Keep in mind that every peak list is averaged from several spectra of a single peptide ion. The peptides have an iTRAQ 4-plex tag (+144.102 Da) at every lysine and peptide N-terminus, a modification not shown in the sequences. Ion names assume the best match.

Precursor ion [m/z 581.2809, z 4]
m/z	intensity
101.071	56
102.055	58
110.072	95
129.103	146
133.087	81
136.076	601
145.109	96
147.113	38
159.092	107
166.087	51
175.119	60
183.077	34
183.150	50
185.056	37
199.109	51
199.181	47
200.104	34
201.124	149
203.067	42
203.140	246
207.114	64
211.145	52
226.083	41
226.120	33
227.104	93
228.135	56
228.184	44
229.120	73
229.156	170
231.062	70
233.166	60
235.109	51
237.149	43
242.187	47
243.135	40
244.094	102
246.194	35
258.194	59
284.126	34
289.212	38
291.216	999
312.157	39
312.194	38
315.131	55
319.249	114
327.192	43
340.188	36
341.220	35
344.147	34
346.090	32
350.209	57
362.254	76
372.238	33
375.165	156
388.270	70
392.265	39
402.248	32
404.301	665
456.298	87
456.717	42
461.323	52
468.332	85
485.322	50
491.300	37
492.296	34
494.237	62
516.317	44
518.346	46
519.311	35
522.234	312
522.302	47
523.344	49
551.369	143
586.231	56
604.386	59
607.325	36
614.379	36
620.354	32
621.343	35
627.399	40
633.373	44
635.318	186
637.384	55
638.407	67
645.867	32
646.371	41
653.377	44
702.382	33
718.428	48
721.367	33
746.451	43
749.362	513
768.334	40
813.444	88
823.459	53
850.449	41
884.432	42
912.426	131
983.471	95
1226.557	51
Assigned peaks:
291.22 → y1
404.30 → y2
551.37 → y3
638.41 → y4
375.17 → b2
522.23 → b3
635.32 → b4
749.36 → b5
912.43 → b6
983.47 → b7
1226.56 → b9
850.45 → y6-H2O
494.24 → a3
607.33 → a4
721.37 → a5
884.43 → a6
185.06 → internal DS-H2O
200.10 → internal AQ
201.12 → internal DI-CO
203.07 → internal DS
207.11 → internal YA-CO
228.14 → internal LN
229.12 → internal DI
231.06 → internal DD
235.11 → internal YA
244.09 → internal QD
315.13 → internal AQD
344.15 → internal DID
346.09 → internal DDD
101.07 → imm(Q)
136.08 → imm(Y)
145.11 → whole tag
Putative peptide: DDFLNYAQDIDDDSFIK
Match probability: 99%
Competing matches: none in contention
Formula: C98[13C]6H152N22[15N]2O36; Calculated mass: 2321.0943 Da; Intensity explained: 57%; Order not fixed by the main ion series: D1-D2, Q8-D9, I10-D13

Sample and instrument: The biological source of the sample is Plasmodium falciparum. The method of fragmentation was HCD.